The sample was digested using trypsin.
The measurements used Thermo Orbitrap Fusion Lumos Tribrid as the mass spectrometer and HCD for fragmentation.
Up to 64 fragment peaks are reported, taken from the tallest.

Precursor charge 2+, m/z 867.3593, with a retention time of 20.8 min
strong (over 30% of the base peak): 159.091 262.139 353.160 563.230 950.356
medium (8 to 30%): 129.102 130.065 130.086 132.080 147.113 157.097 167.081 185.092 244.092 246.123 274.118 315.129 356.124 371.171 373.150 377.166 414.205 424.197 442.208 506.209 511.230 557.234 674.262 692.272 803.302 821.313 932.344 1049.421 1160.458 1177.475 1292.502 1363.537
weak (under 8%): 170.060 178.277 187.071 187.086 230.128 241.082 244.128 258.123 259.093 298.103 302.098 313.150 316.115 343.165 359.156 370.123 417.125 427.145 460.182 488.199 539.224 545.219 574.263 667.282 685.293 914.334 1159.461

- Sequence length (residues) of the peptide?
  It has 15 residues.

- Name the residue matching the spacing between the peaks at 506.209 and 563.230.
  The peaks are 57.021 apart, matching glycine (G) with residue mass 57.021.

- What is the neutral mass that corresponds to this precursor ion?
  1732.704 Da [(m/z − 1.00728) × 2].

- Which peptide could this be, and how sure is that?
  PSWADQVEEEGEDDK - 0.99

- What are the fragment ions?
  [(129.10, "y1-H2O"), (130.09, "y1-NH3"), (147.11, "y1"), (157.10, "a2"), (159.09, "imm. W"), (167.08, "b2-H2O"), (185.09, "b2"), (187.07, "internal AD"), (230.13, "internal WA-CO"), (241.08, "internal EE-H2O"), (244.09, "internal DQ"), (244.13, "y2-H2O"), (246.12, "internal SW-CO"), (258.12, "internal WA"), (259.09, "internal EE"), (262.14, "y2"), (274.12, "internal SW"), (298.10, "internal EEG-H2O"), (302.10, "internal GED"), (315.13, "internal ADQ"), (316.12, "internal EEG"), (353.16, "b3-H2O"), (359.16, "y3-H2O"), (371.17, "b3"), (373.15, "internal WAD"), (377.17, "y3"), (417.13, "internal GEDD"), (424.20, "b4-H2O"), (442.21, "b4"), (460.18, "internal SWAD"), (488.20, "y4-H2O"), (506.21, "y4"), (539.22, "b5-H2O"), (545.22, "y5-H2O"), (557.23, "b5"), (563.23, "y5"), (667.28, "b6-H2O"), (674.26, "y6-H2O"), (685.29, "b6"), (692.27, "y6"), (803.30, "y7-H2O"), (821.31, "y7"), (932.34, "y8-H2O"), (950.36, "y8"), (1049.42, "y9"), (1160.46, "y10-NH3"), (1177.48, "y10"), (1292.50, "y11"), (1363.54, "y12")]

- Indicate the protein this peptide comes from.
  Eukaryotic translation initiation factor 3 subunit G (EIF3G, O75821), residues 10 to 24.